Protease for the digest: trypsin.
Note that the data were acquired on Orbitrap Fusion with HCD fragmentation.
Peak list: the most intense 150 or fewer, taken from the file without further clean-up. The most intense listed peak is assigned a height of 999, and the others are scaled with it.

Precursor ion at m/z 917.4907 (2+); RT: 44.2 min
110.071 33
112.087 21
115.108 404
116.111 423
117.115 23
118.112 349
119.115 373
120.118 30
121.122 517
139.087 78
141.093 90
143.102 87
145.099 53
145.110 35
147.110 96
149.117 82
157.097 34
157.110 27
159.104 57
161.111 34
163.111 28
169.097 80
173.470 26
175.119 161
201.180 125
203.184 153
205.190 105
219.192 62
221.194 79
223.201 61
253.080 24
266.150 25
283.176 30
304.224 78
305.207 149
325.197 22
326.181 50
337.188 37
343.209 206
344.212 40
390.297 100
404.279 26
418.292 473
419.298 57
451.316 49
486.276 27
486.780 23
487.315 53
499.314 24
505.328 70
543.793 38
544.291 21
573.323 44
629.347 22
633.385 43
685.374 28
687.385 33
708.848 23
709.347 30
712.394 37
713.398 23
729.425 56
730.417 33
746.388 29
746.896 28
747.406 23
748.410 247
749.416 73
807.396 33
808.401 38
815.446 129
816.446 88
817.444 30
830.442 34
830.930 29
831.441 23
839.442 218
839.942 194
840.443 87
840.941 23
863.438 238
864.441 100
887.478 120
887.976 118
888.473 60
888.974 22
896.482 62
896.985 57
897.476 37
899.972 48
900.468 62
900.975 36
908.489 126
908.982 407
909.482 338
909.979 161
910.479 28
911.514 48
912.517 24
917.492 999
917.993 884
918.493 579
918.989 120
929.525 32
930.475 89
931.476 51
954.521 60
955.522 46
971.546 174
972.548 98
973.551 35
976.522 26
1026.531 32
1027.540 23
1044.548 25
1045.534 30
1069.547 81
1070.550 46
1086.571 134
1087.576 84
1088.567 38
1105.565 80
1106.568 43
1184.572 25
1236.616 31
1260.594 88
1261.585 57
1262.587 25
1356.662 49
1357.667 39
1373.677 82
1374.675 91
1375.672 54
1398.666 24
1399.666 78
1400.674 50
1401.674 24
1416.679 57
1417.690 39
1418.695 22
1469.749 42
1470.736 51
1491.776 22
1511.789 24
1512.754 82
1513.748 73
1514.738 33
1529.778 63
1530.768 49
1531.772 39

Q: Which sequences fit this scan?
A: [+304.2054]-LSQDDLEMVRPAR (0.99)

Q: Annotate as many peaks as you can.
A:
m/z 112.087: R-NH3 immonium
m/z 115.108: reporter
m/z 116.111: reporter
m/z 117.115: reporter
m/z 118.112: reporter
m/z 119.115: reporter
m/z 120.118: reporter
m/z 121.122: reporter
m/z 157.110: y(1)-H2O+
m/z 169.097: int. PA
m/z 175.119: y(1)+
m/z 325.197: y(3)-H2O+
m/z 326.181: y(3)-NH3+
m/z 343.209: y(3)+
m/z 344.212: y(3)+ iso1
m/z 390.297: a(1)+
m/z 418.292: b(1)+
m/z 419.298: b(1)+ iso1
m/z 486.276: y(8)++
m/z 486.780: y(8)++ iso1
m/z 487.315: b(2)-H2O+
m/z 499.314: y(4)+
m/z 505.328: b(2)+
m/z 543.793: y(9)++
m/z 544.291: y(9)++ iso1
m/z 633.385: b(3)+
m/z 708.848: y(12)++
m/z 709.347: y(12)++ iso1
m/z 712.394: y(6)-NH3+
m/z 713.398: y(6)-NH3+ iso1
m/z 729.425: y(6)+
m/z 730.417: b(4)-H2O+
m/z 746.388: b(10)++
m/z 746.896: b(10)++ iso1
m/z 748.410: b(4)+
m/z 749.416: b(4)+ iso1
m/z 830.442: b(12)++
m/z 863.438: b(5)+
m/z 864.441: b(5)+ iso1
m/z 908.489: prec-H2O++
m/z 908.982: prec-NH3++
m/z 909.482: prec-NH3++ iso1
m/z 909.979: prec-NH3++ iso2
m/z 910.479: prec-NH3++ iso3
m/z 917.492: prec++
m/z 917.993: prec++ iso1
m/z 918.493: prec++ iso2
m/z 918.989: prec++ iso3
m/z 954.521: y(8)-NH3+
m/z 955.522: y(8)-NH3+ iso1
m/z 971.546: y(8)+
m/z 972.548: y(8)+ iso1
m/z 973.551: y(8)+ iso2
m/z 976.522: b(6)+
m/z 1069.547: y(9)-NH3+
m/z 1070.550: y(9)-NH3+ iso1
m/z 1086.571: y(9)+
m/z 1087.576: y(9)+ iso1
m/z 1105.565: b(7)+
m/z 1106.568: b(7)+ iso1
m/z 1184.572: y(10)-NH3+
m/z 1236.616: b(8)+
m/z 1398.666: y(12)-H2O+
m/z 1399.666: y(12)-NH3+
m/z 1400.674: y(12)-NH3+ iso1
m/z 1401.674: y(12)-NH3+ iso2
m/z 1416.679: y(12)+
m/z 1417.690: y(12)+ iso1
m/z 1418.695: y(12)+ iso2
m/z 1491.776: b(10)+

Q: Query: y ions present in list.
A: y1, y3, y4, y6, y8, y9 and y12.

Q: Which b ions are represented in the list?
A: b1, b2, b3, b4, b5, b6, b7, b8, b10 and b12.

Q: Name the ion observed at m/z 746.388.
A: You are looking at b(10)++ at m/z 746.388, which corresponds to the first 10 residues (LSQDDLEMVR), charge 2+.

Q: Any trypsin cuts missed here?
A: No missed sites.